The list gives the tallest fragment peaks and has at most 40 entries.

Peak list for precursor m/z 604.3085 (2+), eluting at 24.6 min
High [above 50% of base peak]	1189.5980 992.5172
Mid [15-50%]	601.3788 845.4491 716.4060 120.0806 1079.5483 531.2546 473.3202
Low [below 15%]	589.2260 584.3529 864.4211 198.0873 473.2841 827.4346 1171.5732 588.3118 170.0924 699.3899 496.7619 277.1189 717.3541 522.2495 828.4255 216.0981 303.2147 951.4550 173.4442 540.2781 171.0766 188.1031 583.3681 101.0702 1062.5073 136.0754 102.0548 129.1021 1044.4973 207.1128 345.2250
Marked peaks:
a1 101.0702
imm E 102.0548
imm F 120.0806
y1-18 129.1021
a2 188.1031
b2-18 198.0873
b2 216.0981
int FE 277.1189
y2 303.2147
y4 473.3202
y8^2 496.7619
b9-18^2 522.2495
b9^2 531.2546
y9^2 540.2781
y5-17 584.3529
b5-18 589.2260
y5 601.3788
y6 716.4060
y7-18 827.4346
y7-17 828.4255
y7 845.4491
y8 992.5172
y9 1079.5483
ID: QSFEDQGLRK (very strong)
Modifications: none; Chemical formula: C51H82N16O18; Cleavages seen: 8 of 9; Protein match: NFX1-type zinc finger-containing protein 1 (ZNFX1, Q9P2E3); Protein positions: 393-402; Organism: Homo sapiens; Observed mass: 1206.602 Da

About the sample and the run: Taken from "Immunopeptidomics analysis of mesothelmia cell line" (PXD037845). Sample: Homo sapiens. Digestion enzyme: none used. For these measurements the instrument was Orbitrap Fusion.